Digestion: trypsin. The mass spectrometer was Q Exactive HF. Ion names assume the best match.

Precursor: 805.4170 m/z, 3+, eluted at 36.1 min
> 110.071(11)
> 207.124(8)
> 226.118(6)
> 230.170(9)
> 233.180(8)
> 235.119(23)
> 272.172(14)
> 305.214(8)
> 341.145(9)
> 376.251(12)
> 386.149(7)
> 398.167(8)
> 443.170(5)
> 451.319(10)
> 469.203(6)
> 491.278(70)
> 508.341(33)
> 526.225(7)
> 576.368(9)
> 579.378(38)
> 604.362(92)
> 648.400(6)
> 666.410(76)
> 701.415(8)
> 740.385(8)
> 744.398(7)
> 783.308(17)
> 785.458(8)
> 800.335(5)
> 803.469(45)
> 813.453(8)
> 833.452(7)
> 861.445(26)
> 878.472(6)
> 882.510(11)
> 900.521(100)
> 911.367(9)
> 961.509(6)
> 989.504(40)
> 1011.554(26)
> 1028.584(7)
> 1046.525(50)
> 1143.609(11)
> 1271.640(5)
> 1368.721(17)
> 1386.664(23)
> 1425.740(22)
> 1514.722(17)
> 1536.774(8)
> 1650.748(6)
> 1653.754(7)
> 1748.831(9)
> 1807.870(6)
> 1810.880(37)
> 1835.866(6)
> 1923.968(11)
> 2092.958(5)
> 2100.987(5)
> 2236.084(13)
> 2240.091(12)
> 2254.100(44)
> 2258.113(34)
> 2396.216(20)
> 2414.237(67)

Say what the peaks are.
* 451.319 = y1
* 508.341 = y2
* 579.378 = y3
* 666.410 = y4
* 803.469 = y5
* 900.521 = y6
* 1028.584 = y7
* 1143.609 = y8
* 1368.721 = y10
* 1425.740 = y11
* 1810.880 = y14
* 1923.968 = y15
* 376.251 = b1
* 491.278 = b2
* 604.362 = b3
* 701.415 = b4
* 861.445 = b5
* 989.504 = b6
* 1046.525 = b7
* 1271.640 = b9
* 1386.664 = b10
* 1514.722 = b11
* 1748.831 = b13
* 1835.866 = b14
* 648.400 = y4-H2O
* 785.458 = y5-H2O
* 882.510 = y6-H2O
* 1011.554 = y7-NH3
* 1536.774 = y12-NH3
* 576.368 = a3
* 833.452 = a5
* 961.509 = a6
* 1807.870 = a14
* 2414.237 = precursor
* 207.124 = int(PH-CO)
* 226.118 = int(PQ)
* 235.119 = int(PH)
* 341.145 = int(PQD)
* 386.149 = int(PC[Carbamidomethyl]Q)
* 398.167 = int(GPQD)
* 443.170 = int(PC[Carbamidomethyl]QG)
* 469.203 = int(PQDQ)
* 110.071 = H immonium
* 305.214 = tag ion

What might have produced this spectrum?
[TMTpro]-ADLPC[Carbamidomethyl]QGPQDQPHSAGK[TMTpro] (prob. 0.99)

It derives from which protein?
Sorbin and SH3 domain containing 1 (Sorbs1, A0ABK0LDC1), residues 946 to 962.

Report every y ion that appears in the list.
y1, y2, y3, y4, y5, y6, y7, y8, y10, y11, y14 and y15.

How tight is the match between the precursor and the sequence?
Error -0.6 ppm vs. calculated m/z 805.4175.

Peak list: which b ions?
b1, b2, b3, b4, b5, b6, b7, b9, b10, b11, b13 and b14.